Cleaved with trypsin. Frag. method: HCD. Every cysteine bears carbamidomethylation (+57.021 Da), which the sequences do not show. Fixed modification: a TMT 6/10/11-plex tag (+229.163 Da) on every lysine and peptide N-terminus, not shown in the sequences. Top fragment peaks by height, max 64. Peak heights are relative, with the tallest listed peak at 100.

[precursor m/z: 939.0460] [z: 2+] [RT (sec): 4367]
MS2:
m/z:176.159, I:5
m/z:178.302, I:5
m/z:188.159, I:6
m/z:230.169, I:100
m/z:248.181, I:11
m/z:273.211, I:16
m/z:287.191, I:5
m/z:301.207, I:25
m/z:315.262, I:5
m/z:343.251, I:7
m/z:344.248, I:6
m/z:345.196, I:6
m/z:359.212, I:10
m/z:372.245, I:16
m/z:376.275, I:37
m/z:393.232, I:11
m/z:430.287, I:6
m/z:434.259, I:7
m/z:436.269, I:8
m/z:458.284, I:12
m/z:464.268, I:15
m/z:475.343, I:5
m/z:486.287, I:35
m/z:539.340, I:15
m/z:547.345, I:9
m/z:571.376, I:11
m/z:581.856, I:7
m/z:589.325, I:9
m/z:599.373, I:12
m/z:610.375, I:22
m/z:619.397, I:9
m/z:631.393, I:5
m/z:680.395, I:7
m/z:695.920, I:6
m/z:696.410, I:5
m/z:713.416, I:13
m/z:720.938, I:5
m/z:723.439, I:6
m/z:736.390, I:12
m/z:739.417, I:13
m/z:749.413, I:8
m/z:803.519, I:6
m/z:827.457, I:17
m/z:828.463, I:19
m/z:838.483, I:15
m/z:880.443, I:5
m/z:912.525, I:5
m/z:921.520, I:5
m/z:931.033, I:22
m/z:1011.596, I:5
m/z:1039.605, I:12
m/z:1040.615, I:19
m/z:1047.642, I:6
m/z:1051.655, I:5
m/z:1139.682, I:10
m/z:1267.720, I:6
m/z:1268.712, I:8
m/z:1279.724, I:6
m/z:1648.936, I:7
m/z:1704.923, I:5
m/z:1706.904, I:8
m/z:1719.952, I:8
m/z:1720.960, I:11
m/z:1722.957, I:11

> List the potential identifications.
AANLNNLVVEAYK, probability 99%

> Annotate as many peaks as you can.
y1: 376.28
y2: 539.34
y3: 610.38
y4: 739.42
y5: 838.48
y10 2+: 696.41
b1: 301.21
b2: 372.25
b3: 486.29
b4: 599.37
b5: 713.42
b6: 827.46
b8: 1039.61
b10: 1267.72
a1: 273.21
a2: 344.25
a4: 571.38
tag ion: 230.17
b10 isotope: 1268.71